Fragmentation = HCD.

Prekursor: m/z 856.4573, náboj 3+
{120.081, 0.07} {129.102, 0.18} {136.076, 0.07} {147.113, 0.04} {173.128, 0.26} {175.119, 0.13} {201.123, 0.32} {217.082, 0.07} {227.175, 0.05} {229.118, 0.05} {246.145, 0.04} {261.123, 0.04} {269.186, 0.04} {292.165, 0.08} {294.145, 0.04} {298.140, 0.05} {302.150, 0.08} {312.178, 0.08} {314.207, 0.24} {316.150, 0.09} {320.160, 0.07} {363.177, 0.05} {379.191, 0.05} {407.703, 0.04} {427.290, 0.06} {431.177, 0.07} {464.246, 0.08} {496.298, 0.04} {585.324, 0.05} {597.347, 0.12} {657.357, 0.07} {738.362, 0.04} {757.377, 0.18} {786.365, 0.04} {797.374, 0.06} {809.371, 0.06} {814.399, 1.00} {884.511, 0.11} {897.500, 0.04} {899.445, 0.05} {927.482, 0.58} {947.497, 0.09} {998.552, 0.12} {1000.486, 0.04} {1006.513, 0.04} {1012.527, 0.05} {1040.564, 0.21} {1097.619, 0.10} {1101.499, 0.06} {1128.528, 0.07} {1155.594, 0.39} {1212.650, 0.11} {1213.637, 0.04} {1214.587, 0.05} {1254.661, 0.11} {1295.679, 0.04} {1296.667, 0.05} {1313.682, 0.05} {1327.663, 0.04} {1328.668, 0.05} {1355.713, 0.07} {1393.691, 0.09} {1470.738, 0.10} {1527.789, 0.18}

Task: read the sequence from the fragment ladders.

The precursor at m/z 856.4573 with charge 3+ has a neutral mass of 2566.350 Da.

y series, C-terminal residue first, counted from water plus a proton (19.018):
y1 175.119: +156.101 = R
y2 312.178: +137.059 = H
y4 496.298: +184.120 = a gap that fits A + L/I (order open)
y5 597.347: +101.049 = T
y6 757.377: +160.030 = C(+57.02)
y7 814.399: +57.022 = G
y8 927.482: +113.083 = L/I
y9 1040.564: +113.082 = L/I
y10 1155.594: +115.030 = D
y11 1254.661: +99.067 = V
y12 1355.713: +101.052 = T
y13 1470.738: +115.025 = D
Going from the last y ion to the whole peptide (MH+): 1096.62 = a gap (residues unknown)

b series, read from the N-terminus, beginning at a proton (1.007):
b2 201.123: +200.116 = a gap that fits L/I + S, or T + V (order open)
b3 314.207: +113.084 = L/I
b4 427.290: +113.083 = L/I
b? 884.511: +457.221 = a gap (residues unknown)
b? 998.552: +114.041 = N
b? 1097.619: +99.067 = V
b? 1212.650: +115.031 = D
b? 1527.789: +315.139 = a gap that fits E + W (order open)

Sequence with mass gaps: {200.116}LL{457.221}NVDTVDLLGC[Carbamidomethyl]T{184.120}HR. I and L are not distinguished.

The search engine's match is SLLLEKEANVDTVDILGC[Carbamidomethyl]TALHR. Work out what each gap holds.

200.116 = SL (calculated 200.116)
457.221 = EKEA (calculated 457.217)
184.120 = AL (calculated 184.121)
Peptide mass: 2566.342 Da (calculated).

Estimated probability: 99%
Identified fragments: 814.399 -> y7+ | 927.482 -> y8+ | 1155.594 -> y10+ | 201.123 -> b2+ | 173.128 -> a2+ | 314.207 -> b3+ | 1040.564 -> y9+ | 757.377 -> y6+ | 1527.789 -> b14+ | 175.119 -> y1+ | 998.552 -> b9+ | 597.347 -> y5+ | 1212.650 -> b11+ | 1254.661 -> y11+ | 884.511 -> b8+ | 1470.738 -> y13+ | 1097.619 -> b10+ | 316.150 -> internal VDT | 312.178 -> y2+ | 464.246 -> y8++ | 431.177 -> internal DTVD | 657.357 -> b12++ | 217.082 -> internal DT | 1355.713 -> y12+ | 797.374 -> y7-NH3+ | 427.290 -> b4+ | 227.175 -> internal LL | 229.118 -> internal DI | 298.140 -> internal VDT-H2O | 379.191 -> y6++ | 1296.667 -> b12-NH3+ | 496.298 -> y4+ | 1006.513 -> y18++ | 1295.679 -> b12-H2O+ | 407.703 -> y7++